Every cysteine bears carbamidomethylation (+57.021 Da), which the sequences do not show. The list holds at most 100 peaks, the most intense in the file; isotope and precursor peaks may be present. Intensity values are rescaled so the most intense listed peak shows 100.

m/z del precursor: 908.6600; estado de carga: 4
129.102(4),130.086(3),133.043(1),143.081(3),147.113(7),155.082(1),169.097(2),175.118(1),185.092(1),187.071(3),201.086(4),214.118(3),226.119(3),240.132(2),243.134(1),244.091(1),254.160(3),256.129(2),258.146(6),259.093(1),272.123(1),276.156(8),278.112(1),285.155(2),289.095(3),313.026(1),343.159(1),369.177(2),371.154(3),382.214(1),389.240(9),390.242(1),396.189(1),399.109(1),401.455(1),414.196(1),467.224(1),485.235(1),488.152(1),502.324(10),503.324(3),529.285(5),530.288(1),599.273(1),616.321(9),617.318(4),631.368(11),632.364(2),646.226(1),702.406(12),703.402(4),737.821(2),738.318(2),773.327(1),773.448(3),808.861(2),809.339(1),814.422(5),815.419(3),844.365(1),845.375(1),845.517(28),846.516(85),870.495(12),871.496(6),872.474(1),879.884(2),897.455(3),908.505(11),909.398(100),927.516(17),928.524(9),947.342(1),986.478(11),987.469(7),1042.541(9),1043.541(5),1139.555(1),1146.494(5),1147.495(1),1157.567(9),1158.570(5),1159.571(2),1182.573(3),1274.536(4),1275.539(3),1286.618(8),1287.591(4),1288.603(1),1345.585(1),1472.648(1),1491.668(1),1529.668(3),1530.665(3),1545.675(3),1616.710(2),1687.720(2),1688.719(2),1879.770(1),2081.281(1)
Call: RPQFSPTGDCQAEAAAAAN[Deamidated]GTGGEEDDGPAAELLEK (almost certain)
PTMs: deamidation on N19 | Formula: C149H231N43O61S | Precursor mass error: +2.5 ppm | Explained intensity: 50% | Protein match: HEAT repeat-containing protein 3 (HEATR3, Q7Z4Q2) | Location: 11-46 | Species: Homo sapiens
Peak identities:
147.113 y1+
276.156 y2+
389.240 y3+
502.324 y4+
631.368 y5+
702.406 y6+
773.448 y7+
870.495 y8+
927.516 y9+
1042.541 y10+
1157.567 y11+
1286.618 y12+
1472.648 y14+
1529.668 y15+
254.160 b2+
382.214 b3+
529.285 b4+
616.321 b5+
814.422 b7+
986.478 b9+
1146.494 b10+
1274.536 b11+
1345.585 b12+
737.821 b13++
1545.675 b14+
773.327 b14++
1616.710 b15+
808.861 b15++
1687.720 b16+
844.365 b16++
879.884 b17++
129.102 y1-H2O+
130.086 y1-NH3+
258.146 y2-H2O+
1139.555 y11-H2O+
143.081 int AA
155.082 int GP
169.097 int PA
185.092 int SP
187.071 int AN[Deamidated]
201.086 int AE
214.118 int AAA
226.119 int PQ
240.132 int PAA
243.134 int EL
244.091 int AN[Deamidated]G
256.129 int PTG
259.093 int EE
272.123 int AEA
285.155 int AAAA
289.095 int CQ
343.159 int SPTG
369.177 int PAAE
371.154 int PTGD
133.043 imm C(cam)
390.242 y3+ M+1
503.324 y4+ M+1
530.288 b4+ M+1
738.318 b13++ M+1
815.419 b7+ M+1
871.496 y8+ M+1
928.524 y9+ M+1
1043.541 y10+ M+1
1147.495 b10+ M+1
1158.570 y11+ M+1
1159.571 y11+ M+2
1275.539 b11+ M+1
1530.665 y15+ M+1
1688.719 b16+ M+1

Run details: The analysed material came from Homo sapiens. The sample: strain: HEK293T; material: cells; method: Q Exactive, data-dependent MS/MS. The peptides come from proteins digested with trypsin. Fragmentation = HCD.